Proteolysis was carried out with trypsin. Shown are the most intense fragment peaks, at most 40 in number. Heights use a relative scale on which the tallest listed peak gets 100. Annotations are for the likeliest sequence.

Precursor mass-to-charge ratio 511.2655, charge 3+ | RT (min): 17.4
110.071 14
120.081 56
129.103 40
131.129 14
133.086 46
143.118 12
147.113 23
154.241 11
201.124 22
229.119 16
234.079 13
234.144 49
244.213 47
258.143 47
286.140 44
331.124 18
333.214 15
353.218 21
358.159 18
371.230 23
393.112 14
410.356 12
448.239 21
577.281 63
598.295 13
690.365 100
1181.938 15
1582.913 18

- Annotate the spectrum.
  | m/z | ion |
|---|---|
| 147.113 | y1 |
| 234.144 | y2 |
| 333.214 | y3 |
| 448.239 | y4 |
| 577.281 | y5 |
| 690.365 | y6 |
| 229.119 | b2 |
| 286.140 | b3 |
| 129.103 | y1-H2O |
| 201.124 | a2 |
| 258.143 | a3 |
| 331.124 | internal-SQD |
| 358.159 | internal-LED |

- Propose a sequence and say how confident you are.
  IDGISQDILEDVSK
Estimated probability: 99%
Runners-up: n/a

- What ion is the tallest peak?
  The signal at m/z 690.365 corresponds to y6, namely the last 6 residues (LEDVSK), charge 1+.

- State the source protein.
  Methyl-accepting chemotaxis protein (EGM89_02195, A0AB74KLL5, Helicobacter pylori), residues 657 to 670; the same sequence is also encoded elsewhere (other genes: 23).

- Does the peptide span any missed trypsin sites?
  None were missed.